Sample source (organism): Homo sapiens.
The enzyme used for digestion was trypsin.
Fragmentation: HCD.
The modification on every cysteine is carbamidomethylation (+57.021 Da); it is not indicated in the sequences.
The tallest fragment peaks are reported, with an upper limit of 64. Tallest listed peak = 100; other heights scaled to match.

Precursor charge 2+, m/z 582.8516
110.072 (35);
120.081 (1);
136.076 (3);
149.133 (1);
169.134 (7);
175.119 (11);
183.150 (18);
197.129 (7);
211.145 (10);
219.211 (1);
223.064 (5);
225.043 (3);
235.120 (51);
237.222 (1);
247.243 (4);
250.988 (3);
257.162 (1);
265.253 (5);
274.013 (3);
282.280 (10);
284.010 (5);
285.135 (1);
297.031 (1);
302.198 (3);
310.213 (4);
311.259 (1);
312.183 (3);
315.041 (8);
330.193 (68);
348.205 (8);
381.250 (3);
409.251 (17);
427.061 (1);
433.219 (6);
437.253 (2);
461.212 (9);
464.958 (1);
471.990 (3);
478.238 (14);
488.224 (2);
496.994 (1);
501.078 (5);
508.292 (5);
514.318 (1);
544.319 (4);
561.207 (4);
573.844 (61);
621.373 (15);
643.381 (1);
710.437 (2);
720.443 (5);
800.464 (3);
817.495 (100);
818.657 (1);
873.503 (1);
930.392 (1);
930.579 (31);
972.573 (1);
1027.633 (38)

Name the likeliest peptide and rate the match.
#1 HPLPVLAYVR [0.99]

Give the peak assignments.
imm H (110.072), imm Y (136.076), int. PV-CO (169.134), y1 (175.119), int. PL-CO (183.150), int. PV (197.129), int. PL (211.145), b2 (235.120), y2-NH3 (257.162), int. LPV (310.213), b3-H2O (330.193), b3 (348.205), int. PVLA (381.250), y7 2+ (409.251), y3 (437.253), y4 (508.292), y9 2+ (514.318), precursor-H2O 2+ (573.844), y5 (621.373), int. PVLAYV (643.381), b7-H2O (710.437), y6 (720.443), y7-NH3 (800.464), y7 (817.495), b8-H2O (873.503), y8 (930.579), b9-H2O (972.573), y9 (1027.633)

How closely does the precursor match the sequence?
m/z (calc) = 582.8480; error = +6.1 ppm.

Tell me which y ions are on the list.
y1, y3, y4, y5, y6, y7, y8 and y9.

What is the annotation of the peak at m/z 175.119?
That peak, m/z 175.119, is y1: the last residue (R), charge 1+.

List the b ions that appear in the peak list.
b2 and b3.